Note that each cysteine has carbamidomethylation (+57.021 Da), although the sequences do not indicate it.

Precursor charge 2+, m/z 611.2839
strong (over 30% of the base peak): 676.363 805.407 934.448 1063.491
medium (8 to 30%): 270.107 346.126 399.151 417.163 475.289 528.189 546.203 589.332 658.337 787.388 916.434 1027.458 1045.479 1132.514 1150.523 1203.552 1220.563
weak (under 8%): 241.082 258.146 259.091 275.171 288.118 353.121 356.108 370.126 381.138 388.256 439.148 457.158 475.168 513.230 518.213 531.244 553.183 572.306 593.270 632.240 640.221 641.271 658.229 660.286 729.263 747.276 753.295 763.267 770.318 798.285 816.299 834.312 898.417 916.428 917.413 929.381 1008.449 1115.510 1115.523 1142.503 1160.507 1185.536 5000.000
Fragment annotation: 275.17 [y2+ +QK]; 388.26 [y3+ +L]; 475.29 [y4+ +S]; 589.33 [y5+ +N]; 676.36 [y6+ +S]; 805.41 [y7+ +E]; 934.45 [y8+ +E]; 1063.49 [y9+ +E]; 1150.52 [y10+ +S]; 288.12 [b3+ +ASE]; 417.16 [b4+ +E]; 546.20 [b5+ +E]; 747.28 [b7+ +SN]; 834.31 [b8+ +S]; 258.15 [y2-NH3+]; 572.31 [y5-NH3+]; 787.39 [y7-H2O+]; 916.43 [y8-H2O+]; 917.41 [y8-NH3+]; 1045.48 [y9-H2O+]; 1132.51 [y10-H2O+]; 270.11 [b3-H2O+]; 399.15 [b4-H2O+]; 528.19 [b5-H2O+]; 729.26 [b7-H2O+]; 816.30 [b8-H2O+]; 929.38 [b9-H2O+]; 518.21 [a5+]; 241.08 [internal EE-H2O]; 259.09 [internal EE]; 346.13 [internal SEE]; 475.17 [internal SEEE]
ID: ASEEESNSLQK
Confidence: 0.99
Error: +1.0 ppm | Backbone bonds with an ion: 9 of 10 | Precursor neutral mass: 1220.553 Da

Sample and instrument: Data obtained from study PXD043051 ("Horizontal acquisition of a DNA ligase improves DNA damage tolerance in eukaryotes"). Organism: Adineta vaga. Sample details: material: whole animal soluble protein extract. Cleaved with trypsin. Instrument for these spectra: timsTOF Pro.